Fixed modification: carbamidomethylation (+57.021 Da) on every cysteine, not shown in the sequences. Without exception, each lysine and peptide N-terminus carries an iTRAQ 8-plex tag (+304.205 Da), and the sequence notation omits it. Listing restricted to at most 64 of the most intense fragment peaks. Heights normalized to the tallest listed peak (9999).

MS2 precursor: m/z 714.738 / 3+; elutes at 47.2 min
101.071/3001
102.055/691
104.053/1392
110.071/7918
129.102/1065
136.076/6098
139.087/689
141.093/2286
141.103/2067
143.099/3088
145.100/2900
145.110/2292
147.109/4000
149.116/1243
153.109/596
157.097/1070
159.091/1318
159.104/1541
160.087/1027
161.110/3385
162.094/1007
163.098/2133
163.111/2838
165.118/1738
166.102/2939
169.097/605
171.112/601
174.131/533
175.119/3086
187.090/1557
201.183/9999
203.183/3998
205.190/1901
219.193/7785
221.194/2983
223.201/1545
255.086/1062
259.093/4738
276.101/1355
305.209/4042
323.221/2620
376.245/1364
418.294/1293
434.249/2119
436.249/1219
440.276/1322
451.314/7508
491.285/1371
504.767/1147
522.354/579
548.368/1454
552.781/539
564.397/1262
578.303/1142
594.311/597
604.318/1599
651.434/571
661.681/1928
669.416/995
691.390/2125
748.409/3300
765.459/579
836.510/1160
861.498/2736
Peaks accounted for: 451.314 -> y1, 305.209 -> whole tag, 748.409 -> b5, 101.071 -> Q immonium, 861.498 -> b6, 691.390 -> b4, 434.249 -> b1, 104.053 -> M immonium, 564.397 -> y2, 836.510 -> y5, 578.303 -> b3, 102.055 -> E immonium, 765.459 -> y4, 651.434 -> y3
Match: ESGLGLM(+15.99)QAVANSLK
Conf.: 0.99
Elemental formula: C78[13C]14H160N24[15N]2O29S
Calculated monoisotopic mass: 2141.1976 Da
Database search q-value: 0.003
Neutral mass: 2141.192 Da
Order not shown by the fragments: S2-G3, M7-V10

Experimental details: Species: Prorocentrum donghaiense. Sample details: material: cells; medium: K medium in filtered seawater (30 psu); itraq mix: 19, 22, 25 and 28 °C, two biological replicates each. Protease: trypsin. These are HCD spectra acquired on Q Exactive.